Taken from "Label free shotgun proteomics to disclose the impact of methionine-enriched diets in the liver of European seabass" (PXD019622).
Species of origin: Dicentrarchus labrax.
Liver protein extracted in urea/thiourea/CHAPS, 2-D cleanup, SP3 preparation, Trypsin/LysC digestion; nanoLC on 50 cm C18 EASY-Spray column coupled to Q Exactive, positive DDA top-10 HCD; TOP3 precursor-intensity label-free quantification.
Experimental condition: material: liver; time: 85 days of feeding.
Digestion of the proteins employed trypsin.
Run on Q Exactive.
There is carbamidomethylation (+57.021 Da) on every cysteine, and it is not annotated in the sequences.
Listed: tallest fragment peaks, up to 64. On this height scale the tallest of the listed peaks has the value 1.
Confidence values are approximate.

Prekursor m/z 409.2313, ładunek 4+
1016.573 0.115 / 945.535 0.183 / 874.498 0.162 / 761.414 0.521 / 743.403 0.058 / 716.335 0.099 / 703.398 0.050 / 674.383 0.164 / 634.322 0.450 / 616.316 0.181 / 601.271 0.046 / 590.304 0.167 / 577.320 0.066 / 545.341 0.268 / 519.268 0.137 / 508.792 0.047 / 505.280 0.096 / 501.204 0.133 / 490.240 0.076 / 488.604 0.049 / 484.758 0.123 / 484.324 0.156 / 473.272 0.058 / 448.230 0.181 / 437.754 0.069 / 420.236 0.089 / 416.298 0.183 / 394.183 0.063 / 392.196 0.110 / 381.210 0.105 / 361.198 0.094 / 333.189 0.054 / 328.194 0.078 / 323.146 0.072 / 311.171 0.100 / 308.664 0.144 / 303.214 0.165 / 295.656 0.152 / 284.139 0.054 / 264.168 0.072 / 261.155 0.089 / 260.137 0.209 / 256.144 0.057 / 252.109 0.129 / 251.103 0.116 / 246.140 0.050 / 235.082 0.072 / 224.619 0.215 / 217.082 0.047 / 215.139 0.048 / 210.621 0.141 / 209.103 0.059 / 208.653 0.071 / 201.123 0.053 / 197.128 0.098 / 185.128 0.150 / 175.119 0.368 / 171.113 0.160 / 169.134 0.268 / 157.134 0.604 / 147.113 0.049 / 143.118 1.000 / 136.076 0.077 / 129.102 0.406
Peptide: GLPVNHAALSEELKR [high, 99%]
Modified residues: none
Chemical formula: C71H120N22O22
Monoisotopic mass: 1632.8948 Da
Precursor error: +0.8 ppm
Intensity explained: 47%
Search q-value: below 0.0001
Source protein: Diphosphomevalonate decarboxylase (mvda, A0A8P4KAE7)
Location: 348-362
Organism: Dicentrarchus labrax
Order not fixed by the main ion series: G1-L2, P3-N5
Assigned peaks: 175.12 [y1+], 303.21 [y2+], 416.30 [y3+], 208.65 [y3++], 545.34 [y4+], 674.38 [y5+], 761.41 [y6+], 381.21 [y6++], 874.50 [y7+], 437.75 [y7++], 945.54 [y8+], 473.27 [y8++], 1016.57 [y9+], 508.79 [y9++], 577.32 [y10++], 488.60 [y13+++], 171.11 [b2+], 264.17 [y4-H2O++], 743.40 [y6-H2O+], 143.12 [a2+], 311.17 [internal-PVN], 323.15 [internal-NHA], 394.18 [internal-NHAA], 448.23 [internal-PVNH], 519.27 [internal-PVNHA], 590.30 [internal-PVNHAA]